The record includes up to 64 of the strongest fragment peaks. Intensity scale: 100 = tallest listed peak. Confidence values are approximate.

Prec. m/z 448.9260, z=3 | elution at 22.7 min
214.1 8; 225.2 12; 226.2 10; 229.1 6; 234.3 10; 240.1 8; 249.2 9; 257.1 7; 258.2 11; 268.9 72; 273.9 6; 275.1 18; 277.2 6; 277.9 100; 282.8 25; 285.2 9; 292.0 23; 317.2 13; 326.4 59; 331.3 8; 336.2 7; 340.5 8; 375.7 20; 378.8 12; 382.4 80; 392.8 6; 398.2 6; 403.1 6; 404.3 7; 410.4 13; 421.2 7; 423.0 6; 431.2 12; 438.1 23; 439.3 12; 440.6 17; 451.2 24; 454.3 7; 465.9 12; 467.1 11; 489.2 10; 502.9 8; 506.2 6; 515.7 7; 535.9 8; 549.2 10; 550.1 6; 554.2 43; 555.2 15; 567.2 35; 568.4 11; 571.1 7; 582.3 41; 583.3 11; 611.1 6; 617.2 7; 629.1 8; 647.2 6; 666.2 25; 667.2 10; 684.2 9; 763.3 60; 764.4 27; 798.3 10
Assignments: y2 +QK at 275.1, y3 +Y at 438.1, y4 +E at 567.2, y5 +V at 666.2, y6 +P at 763.3, y6 2+ at 382.4, b2 +RK at 285.2, b5 +PSL at 582.3, b8 2+ +PVE at 454.3, b9 2+ +Y at 535.9, y3-NH3 at 421.2, y4-H2O at 549.2, y4 M+1 at 568.4, b5 M+1 at 583.3, y5 M+1 at 667.2, y6 M+1 at 764.4
Possible peptides: {"RKPSLPVEYQK": 0.99}
PTMs: none; Chemical formula: C61H101N17O17; Precursor mass error: +0.0 ppm; Backbone bonds with an ion: 6 of 10; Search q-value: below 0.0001; Protein's organism: Bacillus subtilis; Observed mass: 1343.756 Da; Residues whose order the peaks leave open: R1-K2, P3-L5, Q10-K11

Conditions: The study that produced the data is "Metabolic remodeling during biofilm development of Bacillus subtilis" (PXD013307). The specimen is from Bacillus subtilis subsp. subtilis NCIB 3610 = ATCC 6051 = DSM 10. For digestion, trypsin was used. Spectra were acquired by HCD fragmentation. The fragment scans are low resolution (about ±0.5 m/z).